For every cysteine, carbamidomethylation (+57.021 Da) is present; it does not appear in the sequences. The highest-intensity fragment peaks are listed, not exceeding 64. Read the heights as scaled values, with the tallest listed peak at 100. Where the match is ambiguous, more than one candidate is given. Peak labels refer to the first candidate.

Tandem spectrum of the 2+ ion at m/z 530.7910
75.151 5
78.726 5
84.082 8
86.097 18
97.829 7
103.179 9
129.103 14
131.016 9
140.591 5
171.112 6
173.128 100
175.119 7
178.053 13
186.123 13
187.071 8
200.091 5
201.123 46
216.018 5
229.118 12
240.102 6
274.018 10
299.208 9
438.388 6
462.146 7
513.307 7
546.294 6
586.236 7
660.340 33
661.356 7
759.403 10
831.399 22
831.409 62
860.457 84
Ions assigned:
175.119	y1+ +R
546.294	y5+
660.340	y6+ +N
759.403	y7+ +V
860.457	y8+ +T
201.123	b2+ +TV
173.128	a2+
Peptide call: TVTVNQGSVR - almost certain
PTMs: none | Formula: C43H77N15O16 | Intensity explained: 50% | Protein: TonB-dependent receptor, plug (Fjoh_4269, A5FBZ7) | Observed mass: 1059.567 Da

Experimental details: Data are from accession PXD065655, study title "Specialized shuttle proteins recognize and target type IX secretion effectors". Source organism: Flavobacterium johnsoniae. Sample conditions: strain: CJ1827 (streptomycin-resistant derivative of ATCC 17061); material: cell lysate; medium: Casitone Yeast Extract (CYE); extract: anti-GFP co-immunoprecipitation after DSSO cross-linking. Digestion protease: trypsin. Acquired on Q Exactive Plus. Processing: isotope clusters collapsed and converted to charge 1; other peaks left as measured.